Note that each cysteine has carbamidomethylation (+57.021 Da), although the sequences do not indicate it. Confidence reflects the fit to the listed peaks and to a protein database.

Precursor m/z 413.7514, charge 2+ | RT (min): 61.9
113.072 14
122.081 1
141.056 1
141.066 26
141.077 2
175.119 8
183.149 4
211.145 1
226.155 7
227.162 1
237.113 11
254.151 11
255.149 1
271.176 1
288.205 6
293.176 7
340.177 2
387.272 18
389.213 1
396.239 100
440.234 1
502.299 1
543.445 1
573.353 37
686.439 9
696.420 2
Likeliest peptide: [Carbamyl]-PLWVLR
Probability correct: 99%
Mods: carbamylation on the N-terminus
Calculated monoisotopic mass: 825.4861 Da
Mass error: +2.6 ppm
Share of listed intensity explained: 50%
Protein: Carboxypeptidase D (CPD, O75976)
Residues: 93-98
Organism: Homo sapiens
Order not shown by the fragments: none
What each peak is: [(573.353, "y4+"), (141.066, "b1+"), (387.272, "y3+"), (113.072, "a1+"), (254.151, "b2+"), (686.439, "y5+"), (175.119, "y1+"), (226.155, "a2+"), (288.205, "y2+"), (271.176, "y2-NH3+"), (440.234, "b3+")]

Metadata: The sample was prepared from Homo sapiens. Protein cleavage by trypsin. Acquired with HCD fragmentation.